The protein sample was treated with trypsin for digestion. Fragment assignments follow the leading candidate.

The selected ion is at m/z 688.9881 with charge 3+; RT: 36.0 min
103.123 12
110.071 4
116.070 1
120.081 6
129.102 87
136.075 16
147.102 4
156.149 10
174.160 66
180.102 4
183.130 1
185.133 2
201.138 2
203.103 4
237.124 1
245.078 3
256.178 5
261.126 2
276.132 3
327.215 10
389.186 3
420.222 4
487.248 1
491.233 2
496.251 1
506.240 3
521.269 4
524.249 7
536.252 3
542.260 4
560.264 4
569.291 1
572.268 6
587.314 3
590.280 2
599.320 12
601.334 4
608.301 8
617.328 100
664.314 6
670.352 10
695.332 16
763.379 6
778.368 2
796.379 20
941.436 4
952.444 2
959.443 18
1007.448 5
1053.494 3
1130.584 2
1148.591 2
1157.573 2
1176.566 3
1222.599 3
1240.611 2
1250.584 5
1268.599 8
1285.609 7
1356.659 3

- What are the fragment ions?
  * 420.222 = y4
* 521.269 = y5
* 608.301 = y6
* 695.332 = y7
* 796.379 = y8
* 959.443 = y9
* 261.126 = b2
* 389.186 = b3
* 536.252 = b4
* 664.314 = b6
* 763.379 = b7
* 1007.448 = b9
* 778.368 = y8-H2O
* 941.436 = y9-H2O
* 276.132 = internal-FAG
* 120.081 = immonium F
* 136.075 = immonium Y

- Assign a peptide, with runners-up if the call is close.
  #1 LM[+15.9949]QFAGVEDVYTSSTGSTR, probability 99%